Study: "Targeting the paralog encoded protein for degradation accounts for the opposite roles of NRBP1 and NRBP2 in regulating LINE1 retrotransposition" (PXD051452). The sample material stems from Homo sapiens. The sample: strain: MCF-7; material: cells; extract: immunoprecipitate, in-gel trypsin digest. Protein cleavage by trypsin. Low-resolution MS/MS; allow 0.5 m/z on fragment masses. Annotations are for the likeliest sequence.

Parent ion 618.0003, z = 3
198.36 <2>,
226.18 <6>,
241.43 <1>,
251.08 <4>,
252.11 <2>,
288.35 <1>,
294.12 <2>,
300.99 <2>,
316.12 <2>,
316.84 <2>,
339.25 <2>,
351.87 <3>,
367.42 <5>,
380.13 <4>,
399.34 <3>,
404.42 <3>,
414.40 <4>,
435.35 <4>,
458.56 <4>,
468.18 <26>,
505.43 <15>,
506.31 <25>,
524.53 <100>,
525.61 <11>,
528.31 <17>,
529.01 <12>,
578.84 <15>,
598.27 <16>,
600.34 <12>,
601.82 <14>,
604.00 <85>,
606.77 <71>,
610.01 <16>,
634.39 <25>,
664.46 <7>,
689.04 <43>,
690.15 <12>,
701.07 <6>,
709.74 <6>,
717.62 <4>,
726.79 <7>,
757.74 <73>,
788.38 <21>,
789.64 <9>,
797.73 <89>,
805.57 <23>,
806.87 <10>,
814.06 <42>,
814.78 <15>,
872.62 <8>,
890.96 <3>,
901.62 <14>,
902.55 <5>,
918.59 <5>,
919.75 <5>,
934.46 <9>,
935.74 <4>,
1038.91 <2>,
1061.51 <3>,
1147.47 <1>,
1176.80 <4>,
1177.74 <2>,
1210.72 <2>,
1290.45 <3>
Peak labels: b2 at 226.18 | y2 at 288.35 | b3 at 339.25 | y6^2 at 399.34 | y3 at 435.35 | y7^2 at 468.18 | y12^3 at 505.43 | y4 at 506.31 | y8^2 at 524.53 | b9^2 at 528.31 | b10^2 at 610.01 | y5 at 634.39 | y11^2 at 689.04 | b12^2 at 709.74 | y12^2 at 757.74 | y6 at 797.73 | b7 at 805.57 | y13^2 at 814.06 | b8 at 918.59 | y7 at 934.46 | y9 at 1176.80 | y9+i at 1177.74
Interpretation: (+26)-QALHSLELHYQAFLR
Estimated probability: 80%
Alternative assignments: anything else (20%)
Measured neutral mass: 1850.979 Da